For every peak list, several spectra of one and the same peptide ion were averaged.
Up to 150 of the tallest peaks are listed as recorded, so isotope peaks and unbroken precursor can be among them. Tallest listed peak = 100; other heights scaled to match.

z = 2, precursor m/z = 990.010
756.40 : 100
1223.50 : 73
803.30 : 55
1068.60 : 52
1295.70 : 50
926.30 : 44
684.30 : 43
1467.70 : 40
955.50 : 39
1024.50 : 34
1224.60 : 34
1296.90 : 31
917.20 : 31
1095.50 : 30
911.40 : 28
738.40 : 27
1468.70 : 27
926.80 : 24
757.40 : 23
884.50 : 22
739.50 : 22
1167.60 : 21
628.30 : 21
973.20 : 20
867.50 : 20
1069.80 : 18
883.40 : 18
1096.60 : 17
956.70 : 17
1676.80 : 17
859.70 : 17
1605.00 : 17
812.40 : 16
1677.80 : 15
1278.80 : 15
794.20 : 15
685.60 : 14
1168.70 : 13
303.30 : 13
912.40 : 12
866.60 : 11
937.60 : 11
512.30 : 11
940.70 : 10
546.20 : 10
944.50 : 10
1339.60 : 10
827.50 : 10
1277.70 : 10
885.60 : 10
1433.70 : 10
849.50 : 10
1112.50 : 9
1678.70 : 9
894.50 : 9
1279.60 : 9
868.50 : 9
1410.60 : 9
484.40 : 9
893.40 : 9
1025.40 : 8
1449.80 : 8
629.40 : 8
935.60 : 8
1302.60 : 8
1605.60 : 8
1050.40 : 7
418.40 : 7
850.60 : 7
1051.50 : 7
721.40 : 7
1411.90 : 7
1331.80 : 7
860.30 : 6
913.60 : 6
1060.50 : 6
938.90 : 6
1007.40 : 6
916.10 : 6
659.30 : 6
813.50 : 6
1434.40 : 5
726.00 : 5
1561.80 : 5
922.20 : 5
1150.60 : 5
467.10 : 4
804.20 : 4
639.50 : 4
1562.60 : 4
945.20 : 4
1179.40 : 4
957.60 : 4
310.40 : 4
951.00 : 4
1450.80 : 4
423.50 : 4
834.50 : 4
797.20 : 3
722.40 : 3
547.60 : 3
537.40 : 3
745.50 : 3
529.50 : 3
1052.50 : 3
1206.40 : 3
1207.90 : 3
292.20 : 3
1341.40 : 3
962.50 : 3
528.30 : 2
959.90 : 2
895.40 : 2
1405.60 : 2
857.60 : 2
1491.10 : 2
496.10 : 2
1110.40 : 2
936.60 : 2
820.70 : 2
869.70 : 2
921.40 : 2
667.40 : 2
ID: TC(cam)IHGDQVLAQPLGADRK
Estimated probability: 0.99
Other possibilities: none
PTMs: carbamidomethylation on C2 | Molecular formula: C83H139N27O27S | Calculated monoisotopic mass: 1978.0054 Da | Explained intensity: 64% | From protein: Ribonuclease R (rnr, P21499) | Position in protein: 117-134 | Order not shown by the fragments: T1-C2, G14-A15
Labelled peaks:
y2	303.30
b4	512.30
y5-H2O	528.30
y5	546.20
y6	659.30
b6	684.30
y7-H2O	738.40
y7	756.40
y7 M+1	757.40
b7-H2O	794.20
y15²⁺	803.30
b7	812.40
b7 M+1	813.50
y16²⁺	859.70
y8-NH3	867.50
y8-NH3 M+1	868.50
a8	883.40
y8	884.50
y8 M+1	885.60
b8-H2O	893.40
b8-NH3	894.50
b8-NH3 M+1	895.40
b8	911.40
b8 M+1	912.40
b17²⁺	917.20
y9	955.50
b9-NH3	1007.40
b9	1024.50
b9 M+1	1025.40
y10	1068.60
b10	1095.50
b10 M+1	1096.60
y11-NH3	1150.60
y11	1167.60
y11 M+1	1168.70
b11	1223.50
b11 M+1	1224.60
y12-H2O	1277.70
y12	1295.70
b12-H2O	1302.60
y13	1410.60
b13	1433.70
y14-H2O	1449.80
y14	1467.70
y14 M+1	1468.70
b15	1561.80
b16	1676.80
b16 M+1	1677.80

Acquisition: The sample was obtained from Escherichia coli. Fragmentation: CID. Fragments were measured at unit resolution, so match them within 0.5 m/z.